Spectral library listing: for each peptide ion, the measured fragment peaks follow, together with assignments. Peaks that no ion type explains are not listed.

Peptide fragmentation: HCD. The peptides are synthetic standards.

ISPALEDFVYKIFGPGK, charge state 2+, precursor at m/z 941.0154
- 129.102;6.1 "y1-H2O"
- 169.097;6.0 "internal-PA"
- 173.129;3.2 "a2"
- 256.129;4.4 "internal-SPA"
- 282.182;4.7 "internal-PAL"
- 301.187;5.0 "y3"
- 341.220;3.1 "a4"
- 358.211;9.7 "y4"
- 369.213;7.9 "b4"
- 411.221;5.0 "internal-PALE"
- 482.296;4.7 "b5"
- 505.279;10.6 "y5"
- 526.250;9.9 "internal-PALED"
- 618.359;4.7 "y6"
- 746.457;4.5 "y7"
- 756.912;9.5 "y13²⁺"
- 831.954;4.2 "y15-H2O²⁺"
- 840.952;100.0 "y15²⁺"
- 884.469;23.6 "y16²⁺"
- 909.520;14.5 "y8"
- 931.993;13.5 "precursor-H2O²⁺"
- 972.505;5.7 "b9"
- 1008.580;9.2 "y9"
- 1155.645;9.8 "y10"
- 1270.678;12.6 "y11"
- 1399.732;15.2 "y12"
- 1512.801;5.9 "y13"
- 1523.797;3.8 "b13"
- 1583.836;3.3 "y14"
- 1680.930;3.1 "y15"
Conf.: secure, 99%